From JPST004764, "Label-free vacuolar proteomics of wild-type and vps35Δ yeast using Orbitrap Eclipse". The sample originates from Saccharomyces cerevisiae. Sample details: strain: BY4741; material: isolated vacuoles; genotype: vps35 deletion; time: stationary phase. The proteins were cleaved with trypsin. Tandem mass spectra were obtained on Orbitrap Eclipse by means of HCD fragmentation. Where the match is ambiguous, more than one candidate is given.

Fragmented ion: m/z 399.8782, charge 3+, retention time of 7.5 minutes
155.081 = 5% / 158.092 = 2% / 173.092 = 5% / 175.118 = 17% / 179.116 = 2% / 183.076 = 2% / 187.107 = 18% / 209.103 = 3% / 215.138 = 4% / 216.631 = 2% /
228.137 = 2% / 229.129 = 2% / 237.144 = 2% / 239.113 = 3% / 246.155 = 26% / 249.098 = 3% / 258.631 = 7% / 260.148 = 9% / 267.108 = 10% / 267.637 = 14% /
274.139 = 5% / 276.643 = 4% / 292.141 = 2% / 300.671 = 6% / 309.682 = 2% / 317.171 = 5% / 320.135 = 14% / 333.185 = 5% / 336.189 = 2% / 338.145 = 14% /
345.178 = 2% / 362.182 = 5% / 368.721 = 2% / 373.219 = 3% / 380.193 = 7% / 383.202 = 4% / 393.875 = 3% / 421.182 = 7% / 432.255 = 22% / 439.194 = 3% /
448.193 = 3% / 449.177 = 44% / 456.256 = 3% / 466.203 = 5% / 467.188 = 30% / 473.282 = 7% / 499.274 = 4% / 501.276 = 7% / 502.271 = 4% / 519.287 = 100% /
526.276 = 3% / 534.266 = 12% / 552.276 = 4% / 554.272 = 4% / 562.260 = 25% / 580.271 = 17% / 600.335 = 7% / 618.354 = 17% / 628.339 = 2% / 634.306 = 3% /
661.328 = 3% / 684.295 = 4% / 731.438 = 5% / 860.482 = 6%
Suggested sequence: EAHEIVSK[+58.0055]AR [0.75]
Observed mass: 1196.613 Da
Assignments:
y1-NH3	158.092
a2	173.092
y1	175.118
b2-H2O	183.076
int VS	187.107
int AH	209.103
y3++	216.631
y2-NH3	229.129
int HE-CO	239.113
y2	246.155
int HE-H2O	249.098
y4++	260.148
int HE	267.108
int SK[+58.0055]	274.139
y5++	309.682
b3-H2O	320.135
y8+++	333.185
b3	338.145
int SK[+58.0055]A	345.178
int HEI-H2O	362.182
int HEI	380.193
precursor-H2O+++	393.875
y3	432.255
a4	439.194
b4-H2O	449.177
b4	467.188
y8++	499.274
y4-H2O	501.276
y4	519.287
y9-NH3++	526.276
a5	552.276
b5-H2O	562.260
b5	580.271
y5	618.354
b6-H2O	661.328
y6	731.438
y7	860.482